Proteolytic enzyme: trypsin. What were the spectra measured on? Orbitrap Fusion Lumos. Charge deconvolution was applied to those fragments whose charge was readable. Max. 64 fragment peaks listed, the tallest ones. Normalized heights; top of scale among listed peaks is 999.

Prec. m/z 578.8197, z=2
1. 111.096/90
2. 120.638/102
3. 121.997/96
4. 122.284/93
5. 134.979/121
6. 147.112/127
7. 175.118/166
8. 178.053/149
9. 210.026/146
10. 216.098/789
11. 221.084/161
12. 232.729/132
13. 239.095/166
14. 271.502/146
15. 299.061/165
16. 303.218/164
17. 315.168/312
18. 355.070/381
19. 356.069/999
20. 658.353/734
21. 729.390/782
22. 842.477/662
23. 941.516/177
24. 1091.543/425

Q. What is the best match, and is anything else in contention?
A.
1) TNVLAPEEKR (prob. 99%)

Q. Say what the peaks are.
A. y1 at 175.118; b2 at 216.098; y2 at 303.218; b3 at 315.168; y5 at 658.353; y6 at 729.390; y7 at 842.477

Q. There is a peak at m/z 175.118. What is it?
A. The identity of the m/z 175.118 peak is y1: the last residue (R), charge 1+.

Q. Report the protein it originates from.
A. AFG3 like matrix AAA peptidase subunit 2, isoform A (Afg3l2, Q8T4G5), residues 578 to 587.

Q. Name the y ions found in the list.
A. y1, y2, y5, y6 and y7.

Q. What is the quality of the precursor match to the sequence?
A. The mass error is +0.1 ppm, as the calculated m/z is 578.8197.